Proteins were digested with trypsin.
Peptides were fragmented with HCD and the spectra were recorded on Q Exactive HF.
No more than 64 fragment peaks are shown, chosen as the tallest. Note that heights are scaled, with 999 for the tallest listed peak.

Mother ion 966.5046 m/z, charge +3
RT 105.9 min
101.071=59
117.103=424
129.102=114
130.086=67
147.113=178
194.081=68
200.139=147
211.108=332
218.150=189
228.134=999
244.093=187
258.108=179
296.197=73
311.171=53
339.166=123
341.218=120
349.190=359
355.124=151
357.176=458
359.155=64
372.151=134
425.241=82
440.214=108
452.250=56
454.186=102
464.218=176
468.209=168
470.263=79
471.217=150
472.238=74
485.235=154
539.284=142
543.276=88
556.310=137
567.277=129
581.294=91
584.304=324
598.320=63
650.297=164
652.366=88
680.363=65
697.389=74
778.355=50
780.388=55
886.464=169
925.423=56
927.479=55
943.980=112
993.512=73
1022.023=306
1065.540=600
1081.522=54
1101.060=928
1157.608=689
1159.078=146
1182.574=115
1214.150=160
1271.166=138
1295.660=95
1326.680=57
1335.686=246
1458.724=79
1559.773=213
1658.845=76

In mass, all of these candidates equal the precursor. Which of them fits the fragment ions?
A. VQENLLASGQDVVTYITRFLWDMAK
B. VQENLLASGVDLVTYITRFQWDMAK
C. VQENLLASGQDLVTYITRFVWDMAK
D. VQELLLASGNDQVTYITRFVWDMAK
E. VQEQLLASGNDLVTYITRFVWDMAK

Option B, VQENLLASGVDLVTYITRFQWDMAK.

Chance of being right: 99%
Peak identities: 101.07 imm. Q, 129.10 y1-18, 130.09 y1-17, 147.11 y1, 200.14 a2, 211.11 b2-17, 218.15 y2, 228.13 b2, 244.09 EN internal, 258.11 QE internal, 339.17 b3-18, 341.22 NLL internal, 349.19 y3, 357.18 b3, 359.16 SGVD internal, 372.15 QEN internal, 464.22 y4, 470.26 ENLL internal, 471.22 b4, 485.24 QENL internal, 556.31 a5, 567.28 b5-17, 584.30 b5, 650.30 y5, 680.36 b6-17, 697.39 b6, 778.36 y6, 780.39 y12^2, 886.46 y14^2, 925.42 y7, 943.98 y15^2, 993.51 y16^2, 1022.02 y17^2, 1065.54 y18^2, 1081.52 y8, 1101.06 y19^2, 1157.61 y20^2, 1182.57 y9, 1214.15 y21^2, 1271.17 y22^2, 1295.66 y10, 1326.68 y23-18^2, 1335.69 y23^2, 1458.72 y11, 1559.77 y12, 1658.85 y13